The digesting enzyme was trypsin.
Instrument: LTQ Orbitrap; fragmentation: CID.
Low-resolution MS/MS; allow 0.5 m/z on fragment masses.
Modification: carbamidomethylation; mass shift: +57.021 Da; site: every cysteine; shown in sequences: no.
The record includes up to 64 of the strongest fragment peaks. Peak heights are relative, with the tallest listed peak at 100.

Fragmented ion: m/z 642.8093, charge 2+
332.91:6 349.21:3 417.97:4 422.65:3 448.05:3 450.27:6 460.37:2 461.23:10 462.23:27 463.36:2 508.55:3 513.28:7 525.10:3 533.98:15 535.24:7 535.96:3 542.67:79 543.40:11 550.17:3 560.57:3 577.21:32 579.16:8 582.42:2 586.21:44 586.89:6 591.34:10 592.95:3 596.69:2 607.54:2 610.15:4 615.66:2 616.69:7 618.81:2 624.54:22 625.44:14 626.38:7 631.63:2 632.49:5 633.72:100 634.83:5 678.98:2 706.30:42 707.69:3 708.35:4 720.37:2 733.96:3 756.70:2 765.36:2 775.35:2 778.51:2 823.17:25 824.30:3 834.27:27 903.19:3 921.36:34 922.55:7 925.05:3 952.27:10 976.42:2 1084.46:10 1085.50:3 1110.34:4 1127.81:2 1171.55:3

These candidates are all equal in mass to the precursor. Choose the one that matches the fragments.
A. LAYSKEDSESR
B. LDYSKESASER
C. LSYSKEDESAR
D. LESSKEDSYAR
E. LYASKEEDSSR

Best fit: C
Count the b and y ions that match: 5 for A, 7 for B, 17 for C, 3 for D and 5 for E.

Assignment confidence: 0.99
Peak labels: 462.23 is y4, 577.21 is y5, 706.30 is y6, 834.27 is y7, 921.36 is y8, 461.23 is y8 2+, 1084.46 is y9, 542.67 is y9 2+, 1171.55 is y10, 586.21 is y10 2+, 579.16 is b5, 708.35 is b6, 823.17 is b7, 952.27 is b8, 1110.34 is b10, 633.72 is parent-H2O 2+, 463.36 is y4 isotope, 824.30 is b7 isotope, 922.55 is y8 isotope, 1085.50 is y9 isotope